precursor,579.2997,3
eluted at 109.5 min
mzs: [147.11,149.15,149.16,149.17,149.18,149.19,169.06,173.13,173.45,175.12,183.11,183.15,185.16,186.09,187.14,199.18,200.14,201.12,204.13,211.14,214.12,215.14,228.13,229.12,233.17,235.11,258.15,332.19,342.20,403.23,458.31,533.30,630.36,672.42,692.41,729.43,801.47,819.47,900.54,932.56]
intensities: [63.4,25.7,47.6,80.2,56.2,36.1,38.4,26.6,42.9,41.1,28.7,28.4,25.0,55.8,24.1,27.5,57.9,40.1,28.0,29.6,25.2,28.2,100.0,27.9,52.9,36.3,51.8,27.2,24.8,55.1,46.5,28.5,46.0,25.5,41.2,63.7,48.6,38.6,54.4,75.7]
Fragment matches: [(147.11, "y1"), (204.13, "y2"), (332.19, "y3"), (403.23, "y4"), (630.36, "y6"), (729.43, "y7"), (186.09, "b2"), (169.06, "b2-NH3")]
Candidate: GQASATFNMVVNLAQGK
Assignment confidence: probable, 90%
Other possibilities: -
PTMs: none | Theoretical neutral mass: 1734.8723 Da | Cleavages seen: 7 of 16 | Organism: Fusobacterium nucleatum | Neutral mass: 1734.877 Da

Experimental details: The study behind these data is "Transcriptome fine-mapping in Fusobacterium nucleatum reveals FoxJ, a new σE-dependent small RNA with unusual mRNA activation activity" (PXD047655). In terms of species, the sample is from Fusobacterium nucleatum subsp. nucleatum ATCC 23726. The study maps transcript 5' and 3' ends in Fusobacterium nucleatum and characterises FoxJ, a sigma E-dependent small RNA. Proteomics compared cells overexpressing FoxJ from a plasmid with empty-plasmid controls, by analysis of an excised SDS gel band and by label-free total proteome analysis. Experimental condition: strain: ATCC 23726; material: cells; genome: NZ_CP028109.1. enzyme=trypsin. Mass spectrometer: Orbitrap Fusion. Fragmentation method: HCD.